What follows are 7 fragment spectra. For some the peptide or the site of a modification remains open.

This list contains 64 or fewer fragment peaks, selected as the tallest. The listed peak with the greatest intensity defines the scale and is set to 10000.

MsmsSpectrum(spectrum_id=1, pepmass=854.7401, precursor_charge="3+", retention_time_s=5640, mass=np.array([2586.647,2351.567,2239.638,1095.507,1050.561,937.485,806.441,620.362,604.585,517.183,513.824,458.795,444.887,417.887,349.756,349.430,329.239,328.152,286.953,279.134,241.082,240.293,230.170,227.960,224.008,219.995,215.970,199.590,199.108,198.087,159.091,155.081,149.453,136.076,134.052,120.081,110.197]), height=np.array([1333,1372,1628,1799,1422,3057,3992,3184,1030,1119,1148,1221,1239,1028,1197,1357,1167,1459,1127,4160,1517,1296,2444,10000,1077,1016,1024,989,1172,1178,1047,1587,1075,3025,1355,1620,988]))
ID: [+229.1629]-VYQWMLQSGGVPTEEEYGPY
Probability: 0.90
Alternative assignments: nothing close
Chemical formula: C115[13C]4H169N24[15N]O36S | Precursor mass error: -0.1 ppm | Measured neutral mass: 2561.198 Da
Fragment assignments:
  279.134 y2
  329.239 b1
  620.362 b3
  806.441 b4
  937.485 b5
  1050.561 b6
  328.152 internal-PTE
  136.076 immonium Y
  159.091 immonium W
  230.170 whole tag

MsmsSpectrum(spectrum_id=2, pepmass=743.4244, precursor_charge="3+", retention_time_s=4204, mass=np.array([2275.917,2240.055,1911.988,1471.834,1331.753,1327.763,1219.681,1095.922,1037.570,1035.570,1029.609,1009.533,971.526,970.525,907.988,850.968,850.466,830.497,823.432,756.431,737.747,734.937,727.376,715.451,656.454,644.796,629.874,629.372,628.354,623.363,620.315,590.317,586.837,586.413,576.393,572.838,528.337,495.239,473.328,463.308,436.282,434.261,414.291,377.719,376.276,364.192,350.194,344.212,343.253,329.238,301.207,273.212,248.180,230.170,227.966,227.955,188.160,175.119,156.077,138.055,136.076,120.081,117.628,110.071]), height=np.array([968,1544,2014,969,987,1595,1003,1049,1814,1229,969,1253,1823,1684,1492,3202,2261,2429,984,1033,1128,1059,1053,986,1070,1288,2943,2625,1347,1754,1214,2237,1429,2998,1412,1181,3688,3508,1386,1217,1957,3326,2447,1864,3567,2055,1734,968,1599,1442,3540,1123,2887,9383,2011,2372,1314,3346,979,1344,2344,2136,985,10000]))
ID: [+229.1629]-ALNPMVDISADREPLK[+229.1629] selected as M+1
Probability: 0.99
Alternative assignments: nothing close
Chemical formula: C92[13C]8H169N23[15N]2O29S | Measured neutral mass: 2227.251 Da (M+1 peak)
Fragment assignments:
  376.276 y1
  586.413 y3
  715.451 y4
  436.282 y5^2
  629.372 y9^2
  1471.834 y11
  850.466 y13^2
  301.207 b1
  414.291 b2
  528.337 b3
  756.431 b5
  970.525 b7
  273.212 a1
  230.170 whole tag
  629.874 y9^2 M+1
  850.968 y13^2 M+1
  971.526 b7 M+1

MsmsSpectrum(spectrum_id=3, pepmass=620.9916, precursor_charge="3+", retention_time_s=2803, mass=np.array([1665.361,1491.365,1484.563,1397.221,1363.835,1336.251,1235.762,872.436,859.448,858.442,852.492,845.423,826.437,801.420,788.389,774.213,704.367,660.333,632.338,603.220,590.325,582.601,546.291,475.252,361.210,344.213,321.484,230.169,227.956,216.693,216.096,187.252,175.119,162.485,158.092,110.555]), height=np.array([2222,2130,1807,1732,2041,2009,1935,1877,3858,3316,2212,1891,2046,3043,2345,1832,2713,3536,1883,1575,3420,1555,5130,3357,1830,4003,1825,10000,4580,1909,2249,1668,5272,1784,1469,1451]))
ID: [+229.1629]-NMANQTLGPNTTNVR selected as M+1
Probability: 0.99
Alternative assignments: nothing close
Chemical formula: C73[13C]4H131N24[15N]O26S | Measured neutral mass: 1859.953 Da (M+1 peak)
Fragment assignments:
  175.119 y1
  590.325 y5
  704.367 y6
  801.420 y7
  858.442 y8
  344.213 b1
  475.252 b2
  546.291 b3
  660.333 b4
  788.389 b5
  158.092 y1-NH3
  632.338 a4
  230.169 whole tag
  859.448 y8 M+1

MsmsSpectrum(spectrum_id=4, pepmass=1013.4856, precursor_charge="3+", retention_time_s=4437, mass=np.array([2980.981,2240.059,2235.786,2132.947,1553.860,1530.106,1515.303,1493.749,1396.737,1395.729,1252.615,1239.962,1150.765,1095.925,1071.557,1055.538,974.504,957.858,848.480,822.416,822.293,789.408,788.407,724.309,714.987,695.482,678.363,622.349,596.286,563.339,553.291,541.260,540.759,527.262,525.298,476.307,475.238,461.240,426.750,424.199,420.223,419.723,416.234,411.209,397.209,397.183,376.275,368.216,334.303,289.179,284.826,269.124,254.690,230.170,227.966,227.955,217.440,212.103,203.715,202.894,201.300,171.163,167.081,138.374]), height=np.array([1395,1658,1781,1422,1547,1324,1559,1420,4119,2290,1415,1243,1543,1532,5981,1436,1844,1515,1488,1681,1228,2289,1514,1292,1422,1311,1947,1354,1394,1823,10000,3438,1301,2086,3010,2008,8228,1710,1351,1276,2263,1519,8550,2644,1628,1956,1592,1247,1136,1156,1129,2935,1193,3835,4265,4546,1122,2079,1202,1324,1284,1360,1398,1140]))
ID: [+229.1629]-ADHPGNQMIGC[+57.0215]DDPNLPSVNLEAWR selected as M+3
Probability: 0.90
Alternative assignments: nothing close
Chemical formula: C126[13C]4H200N37[15N]O42S2 | Measured neutral mass: 3037.435 Da (M+3 peak)
Fragment assignments:
  788.407 y6
  974.504 y8
  1071.557 y9
  1395.729 y12
  416.234 b2
  553.291 b3
  411.209 b6^2
  475.238 b7^2
  540.759 b8^2
  1493.749 y13-NH3
  525.298 a3
  269.124 internal-PGN
  397.183 internal-PGNQ
  230.170 whole tag
  541.260 b8^2 M+1
  789.408 y6 M+1
  1396.737 y12 M+1

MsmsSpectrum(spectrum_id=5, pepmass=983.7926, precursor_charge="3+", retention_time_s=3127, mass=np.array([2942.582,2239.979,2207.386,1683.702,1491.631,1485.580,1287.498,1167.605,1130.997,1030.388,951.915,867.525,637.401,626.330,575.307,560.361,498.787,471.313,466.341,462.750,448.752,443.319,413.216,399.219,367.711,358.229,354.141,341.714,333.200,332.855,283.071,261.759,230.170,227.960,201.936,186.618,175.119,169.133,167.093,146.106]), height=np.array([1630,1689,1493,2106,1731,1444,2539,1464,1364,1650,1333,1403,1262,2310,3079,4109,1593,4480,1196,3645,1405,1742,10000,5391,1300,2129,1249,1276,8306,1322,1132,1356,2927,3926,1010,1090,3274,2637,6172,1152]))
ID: [+229.1629]-GAIH[+57.0215]C[+57.0215]VVSGTPVAQGAEQQC[+57.0215]C[+57.0215]YDR
Probability: 0.40
Alternative assignments: nothing close
Measured neutral mass: 2948.356 Da
Fragment assignments:
  175.119 y1
  1485.580 y12
  358.229 b2
  471.313 b3
  333.200 b4^2
  413.216 b5^2
  462.750 b6^2
  1167.605 b9
  575.307 b9-H2O^2
  443.319 a3
  230.170 whole tag

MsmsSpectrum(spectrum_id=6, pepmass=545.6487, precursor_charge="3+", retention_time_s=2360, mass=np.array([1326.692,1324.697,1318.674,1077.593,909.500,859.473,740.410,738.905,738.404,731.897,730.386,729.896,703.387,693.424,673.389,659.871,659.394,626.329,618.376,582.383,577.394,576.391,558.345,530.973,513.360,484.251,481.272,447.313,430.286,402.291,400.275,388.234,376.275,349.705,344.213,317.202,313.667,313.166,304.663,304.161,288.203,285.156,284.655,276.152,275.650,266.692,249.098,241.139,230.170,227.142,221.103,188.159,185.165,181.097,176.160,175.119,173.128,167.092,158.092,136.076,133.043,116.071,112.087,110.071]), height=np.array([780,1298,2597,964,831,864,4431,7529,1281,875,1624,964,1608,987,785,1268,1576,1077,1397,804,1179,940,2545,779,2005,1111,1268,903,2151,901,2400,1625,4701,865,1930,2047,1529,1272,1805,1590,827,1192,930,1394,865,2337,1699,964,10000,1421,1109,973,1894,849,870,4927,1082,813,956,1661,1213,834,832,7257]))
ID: [+229.1629]-SLQTAENEK[+229.1629]R selected as M+1
Probability: 0.99
Alternative assignments: nothing close
Chemical formula: C63[13C]8H122N18[15N]2O23 | Measured neutral mass: 1633.924 Da (M+1 peak)
Fragment assignments:
  175.119 y1
  266.692 y2^2
  388.234 y4^2
  317.202 b1
  430.286 b2
  558.345 b3
  659.394 b4
  859.473 b6
  158.092 y1-NH3
  402.291 a2
  112.087 immonium R-NH3
  230.170 whole tag

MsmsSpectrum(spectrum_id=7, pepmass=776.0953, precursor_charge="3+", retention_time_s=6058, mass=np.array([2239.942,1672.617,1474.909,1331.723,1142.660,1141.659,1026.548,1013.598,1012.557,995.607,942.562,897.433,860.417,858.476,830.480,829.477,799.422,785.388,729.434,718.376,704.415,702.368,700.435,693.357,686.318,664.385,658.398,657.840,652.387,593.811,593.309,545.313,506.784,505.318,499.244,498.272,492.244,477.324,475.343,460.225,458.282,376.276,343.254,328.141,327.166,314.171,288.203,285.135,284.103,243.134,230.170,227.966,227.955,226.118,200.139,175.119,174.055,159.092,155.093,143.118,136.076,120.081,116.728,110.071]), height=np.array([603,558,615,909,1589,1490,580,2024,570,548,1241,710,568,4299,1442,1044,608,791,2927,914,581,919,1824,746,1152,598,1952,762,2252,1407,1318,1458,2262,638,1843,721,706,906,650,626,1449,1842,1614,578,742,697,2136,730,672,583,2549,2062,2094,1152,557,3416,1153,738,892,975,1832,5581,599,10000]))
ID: [+229.1629]-IDSLAEHW[+3.9949]QALEALVELR
Probability: 0.90
Alternative assignments: nothing close
Chemical formula: C101[13C]4H169N26[15N]O32 | Precursor mass error: +4.7 ppm | Measured neutral mass: 2325.264 Da
Fragment assignments:
  175.119 y1
  288.203 y2
  700.435 y6
  829.477 y7
  942.562 y8
  1013.598 y9
  1141.659 y10
  1331.723 y11
  799.422 y13^2
  343.254 b1
  458.282 b2
  545.313 b3
  658.398 b4
  729.434 b5
  858.476 b6
  498.272 b7^2
  593.309 b8^2
  830.480 a6
  243.134 internal-LE
  314.171 internal-LAE
  328.141 internal-HW[+3.9949]
  110.071 immonium H
  159.092 immonium W
  230.170 whole tag
  593.811 b8^2 M+1
  1142.660 y10 M+1

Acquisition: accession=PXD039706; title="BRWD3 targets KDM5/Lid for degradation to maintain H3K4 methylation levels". The sample was prepared from Drosophila melanogaster. Sample details: material: embryos; time: 18-24 h after egg laying; extract: anti-HA immunoprecipitation; mixed conditions: BRWD3-HA IP and Oregon-R control IP, 3 replicates each. The protease used was trypsin. Spectra were acquired by HCD fragmentation; the instrument was Orbitrap Fusion.